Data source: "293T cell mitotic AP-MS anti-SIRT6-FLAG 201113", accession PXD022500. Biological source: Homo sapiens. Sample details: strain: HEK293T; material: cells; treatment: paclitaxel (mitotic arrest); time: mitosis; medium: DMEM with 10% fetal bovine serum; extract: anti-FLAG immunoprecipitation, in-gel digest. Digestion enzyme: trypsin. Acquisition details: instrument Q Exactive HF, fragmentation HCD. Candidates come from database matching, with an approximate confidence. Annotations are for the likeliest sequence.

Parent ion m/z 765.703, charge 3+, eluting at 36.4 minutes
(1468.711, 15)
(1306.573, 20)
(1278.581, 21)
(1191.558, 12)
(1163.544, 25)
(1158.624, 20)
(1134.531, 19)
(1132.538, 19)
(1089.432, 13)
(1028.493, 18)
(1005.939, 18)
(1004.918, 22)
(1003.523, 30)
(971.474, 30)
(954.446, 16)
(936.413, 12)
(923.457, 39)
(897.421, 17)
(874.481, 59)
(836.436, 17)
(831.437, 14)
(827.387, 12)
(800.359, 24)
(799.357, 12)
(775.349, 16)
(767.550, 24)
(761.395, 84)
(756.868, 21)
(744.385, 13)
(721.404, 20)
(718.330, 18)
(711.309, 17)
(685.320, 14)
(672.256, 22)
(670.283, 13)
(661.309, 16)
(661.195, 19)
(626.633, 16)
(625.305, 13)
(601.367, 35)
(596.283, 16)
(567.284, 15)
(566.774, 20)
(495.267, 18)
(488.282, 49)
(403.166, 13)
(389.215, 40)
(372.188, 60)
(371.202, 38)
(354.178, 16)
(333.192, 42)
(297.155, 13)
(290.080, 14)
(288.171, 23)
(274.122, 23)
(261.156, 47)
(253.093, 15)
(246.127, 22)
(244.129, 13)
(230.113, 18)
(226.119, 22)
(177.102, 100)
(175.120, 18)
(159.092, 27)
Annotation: 261.156 is y2, 389.215 is y3, 488.282 is y4, 601.367 is y5, 761.395 is y6, 874.481 is y7, 1003.523 is y8, 1163.544 is y9, 1278.581 is y10, 333.192 is b2, 831.437 is b7, 1132.538 is b9, 566.774 is b9²⁺, 711.309 is b11²⁺, 244.129 is y2-NH3, 371.202 is y3-H2O, 372.188 is y3-NH3, 403.166 is internal-C[Carbamidomethyl]EL, 159.092 is imm W
Likeliest peptide: FK[Carbamidomethyl]KPEGSWDC[Carbamidomethyl]ELC[Carbamidomethyl]LVQNK, 0.35; alternatively [Carbamidomethyl]-FKKPEGSWDC[Carbamidomethyl]ELC[Carbamidomethyl]LVQNK, 0.30
The peaks do not settle the modification site.
Measured neutral mass: 2294.087 Da